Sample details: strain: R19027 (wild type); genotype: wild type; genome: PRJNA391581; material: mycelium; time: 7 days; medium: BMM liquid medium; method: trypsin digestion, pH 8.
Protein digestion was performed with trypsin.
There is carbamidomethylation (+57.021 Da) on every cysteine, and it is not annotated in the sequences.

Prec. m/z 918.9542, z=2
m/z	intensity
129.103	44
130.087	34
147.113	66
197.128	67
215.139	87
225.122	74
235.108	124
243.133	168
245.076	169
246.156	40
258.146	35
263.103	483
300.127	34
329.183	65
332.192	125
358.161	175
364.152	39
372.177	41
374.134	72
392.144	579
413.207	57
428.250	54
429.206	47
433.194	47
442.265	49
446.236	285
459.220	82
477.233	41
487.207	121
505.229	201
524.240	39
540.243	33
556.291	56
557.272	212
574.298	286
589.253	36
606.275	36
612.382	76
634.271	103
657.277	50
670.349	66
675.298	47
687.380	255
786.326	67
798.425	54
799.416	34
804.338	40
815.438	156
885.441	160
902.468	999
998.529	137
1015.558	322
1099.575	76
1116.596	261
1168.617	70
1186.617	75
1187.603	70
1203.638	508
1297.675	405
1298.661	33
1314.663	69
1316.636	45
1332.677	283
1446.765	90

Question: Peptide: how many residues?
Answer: 16 amino acid residues.

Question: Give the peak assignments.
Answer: 147.113 y1+, 332.192 y3+, 446.236 y4+, 574.298 y5+, 687.380 y6+, 815.438 y7+, 902.468 y8+, 1015.558 y9+, 1116.596 y10+, 1203.638 y11+, 1332.677 y12+, 263.103 b2+, 392.144 b3+, 505.229 b4+, 634.271 b5+, 129.103 y1-H2O+, 130.087 y1-NH3+, 258.146 y2-NH3+, 429.206 y4-NH3+, 557.272 y5-NH3+, 670.349 y6-NH3+, 885.441 y8-NH3+, 998.529 y9-NH3+, 1099.575 y10-NH3+, 1186.617 y11-NH3+, 1314.663 y12-H2O+, 374.134 b3-H2O+, 804.338 b7-H2O+, 235.108 a2+, 364.152 a3+, 477.233 a4+, 606.275 a5+, 197.128 internal-TI-H2O, 215.139 internal-TI, 225.122 internal-EL-H2O, 243.133 internal-EL, 245.076 internal-DE, 329.183 internal-ISQ, 358.161 internal-DEL, 372.177 internal-ELE, 442.265 internal-ISQI, 487.207 internal-DELE

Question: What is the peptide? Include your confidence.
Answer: FDELESTISQIQNGQK (0.99)